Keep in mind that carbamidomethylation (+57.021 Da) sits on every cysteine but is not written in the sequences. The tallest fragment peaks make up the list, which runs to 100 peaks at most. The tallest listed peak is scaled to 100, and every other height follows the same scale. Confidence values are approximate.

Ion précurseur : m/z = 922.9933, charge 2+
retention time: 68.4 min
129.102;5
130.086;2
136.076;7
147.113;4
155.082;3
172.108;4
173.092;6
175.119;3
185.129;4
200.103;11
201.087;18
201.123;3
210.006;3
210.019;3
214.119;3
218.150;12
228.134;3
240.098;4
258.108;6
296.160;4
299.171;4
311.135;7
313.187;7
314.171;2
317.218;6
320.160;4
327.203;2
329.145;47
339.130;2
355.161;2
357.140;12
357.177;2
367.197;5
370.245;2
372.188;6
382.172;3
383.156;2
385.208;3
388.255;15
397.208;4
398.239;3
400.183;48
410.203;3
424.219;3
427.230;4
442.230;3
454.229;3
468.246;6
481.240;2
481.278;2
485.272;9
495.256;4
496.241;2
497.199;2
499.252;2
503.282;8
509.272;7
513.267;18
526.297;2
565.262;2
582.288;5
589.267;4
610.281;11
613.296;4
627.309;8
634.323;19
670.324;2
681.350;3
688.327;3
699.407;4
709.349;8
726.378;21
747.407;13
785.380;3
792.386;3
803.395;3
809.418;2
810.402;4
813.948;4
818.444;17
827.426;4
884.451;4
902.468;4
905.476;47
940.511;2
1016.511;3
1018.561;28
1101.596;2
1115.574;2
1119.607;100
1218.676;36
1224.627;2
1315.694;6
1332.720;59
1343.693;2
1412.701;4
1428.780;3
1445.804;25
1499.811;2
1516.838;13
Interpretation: AEQALNVTLSAIMDAVAK
Probability correct: 0.99
Bond coverage: 16 of 17
Protein match: DNA-binding protein HU family (hupB2, Q0K5I0)
Residues the ladder does not order: A1-E2
Peak annotations: [(129.102, "y1-H2O"), (130.086, "y1-NH3"), (147.113, "y1"), (172.108, "internal QA-CO"), (173.092, "a2"), (185.129, "internal AL"), (200.103, "internal QA"), (201.087, "b2"), (201.123, "y2-NH3"), (214.119, "internal NV"), (218.150, "y2"), (228.134, "internal LN"), (240.098, "internal EQ-H2O"), (258.108, "internal EQ"), (299.171, "internal ALN"), (311.135, "b3-H2O"), (313.187, "internal QAL"), (317.218, "y3"), (327.203, "internal LNV"), (329.145, "b3"), (357.177, "internal DAVA"), (370.245, "y4-H2O"), (372.188, "a4"), (382.172, "b4-H2O"), (383.156, "b4-NH3"), (388.255, "y4"), (398.239, "internal ALNV"), (400.183, "b4"), (427.230, "internal QALN"), (442.230, "internal EQAL"), (485.272, "y5-H2O"), (495.256, "b5-H2O"), (496.241, "b5-NH3"), (503.282, "y5"), (513.267, "b5"), (610.281, "b6-NH3"), (627.309, "b6"), (634.323, "y6"), (709.349, "b7-NH3"), (726.378, "b7"), (747.407, "y7"), (809.418, "b8-H2O"), (810.402, "b8-NH3"), (813.948, "y16-H2O 2+"), (818.444, "y8"), (827.426, "b8"), (905.476, "y9"), (940.511, "b9"), (1018.561, "y10"), (1101.596, "y11-H2O"), (1119.607, "y11"), (1218.676, "y12"), (1315.694, "y13-NH3"), (1332.720, "y13"), (1428.780, "y14-NH3"), (1445.804, "y14"), (1499.811, "y15-NH3"), (1516.838, "y15")]

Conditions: The biological material was derived from Cupriavidus necator H16. Recorded for this sample: strain: H16 (DSM 428); genome: GCA_000009285.2; material: whole cells; setting: chemostat steady state; medium: minimal medium, ammonium limitation (fructose carbon source); dilution rate: 0.20 per hour. Digestion was done with trypsin. Mass spectrometer: Q Exactive HF. Fragmentation method: HCD.